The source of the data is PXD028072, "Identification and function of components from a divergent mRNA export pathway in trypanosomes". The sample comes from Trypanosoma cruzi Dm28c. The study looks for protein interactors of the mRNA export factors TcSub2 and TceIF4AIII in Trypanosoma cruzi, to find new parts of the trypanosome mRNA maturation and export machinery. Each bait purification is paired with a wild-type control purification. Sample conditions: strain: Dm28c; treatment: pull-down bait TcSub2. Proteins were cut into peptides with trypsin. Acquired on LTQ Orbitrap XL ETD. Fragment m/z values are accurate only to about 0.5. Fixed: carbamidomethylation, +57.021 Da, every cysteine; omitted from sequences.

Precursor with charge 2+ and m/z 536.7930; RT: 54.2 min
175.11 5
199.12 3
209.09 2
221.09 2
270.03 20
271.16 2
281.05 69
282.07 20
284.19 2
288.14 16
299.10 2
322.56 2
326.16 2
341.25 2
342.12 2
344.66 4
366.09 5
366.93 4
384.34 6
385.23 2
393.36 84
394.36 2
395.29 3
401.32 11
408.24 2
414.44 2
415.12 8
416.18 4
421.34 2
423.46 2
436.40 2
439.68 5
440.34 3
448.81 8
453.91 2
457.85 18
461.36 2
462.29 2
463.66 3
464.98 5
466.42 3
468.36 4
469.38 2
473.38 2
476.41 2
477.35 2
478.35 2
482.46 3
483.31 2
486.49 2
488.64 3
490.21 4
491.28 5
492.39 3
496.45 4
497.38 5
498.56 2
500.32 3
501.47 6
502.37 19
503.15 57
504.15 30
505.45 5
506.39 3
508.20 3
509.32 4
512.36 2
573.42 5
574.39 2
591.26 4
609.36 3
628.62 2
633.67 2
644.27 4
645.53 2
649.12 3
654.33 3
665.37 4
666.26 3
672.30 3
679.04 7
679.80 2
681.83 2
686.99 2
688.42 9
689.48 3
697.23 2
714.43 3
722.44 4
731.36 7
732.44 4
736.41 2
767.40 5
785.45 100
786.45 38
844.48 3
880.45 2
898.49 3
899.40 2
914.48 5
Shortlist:
1. ASEPWTLLR | high, 99%
Explained intensity: 45%
Bond coverage: 6 of 8
Protein: Uncharacterized protein (TCDM_08541, V5BGQ4)
Position in protein: 172-180
Taxon: Trypanosoma cruzi
Observed mass: 1071.571 Da
Order taken from the database: A1-S2
Fragment ions: y1 175.11, b3-H2O 270.03, b3 or y2 288.14, y6^2 393.36, y3 401.32, y7-H2O^2 448.81, y7^2 457.85, y4 502.37, b6-H2O 654.33, b6 672.30, y5 688.42, y5 13C 689.48, y6 785.45, y6 13C 786.45, b8-H2O 880.45, b8 898.49, y7 914.48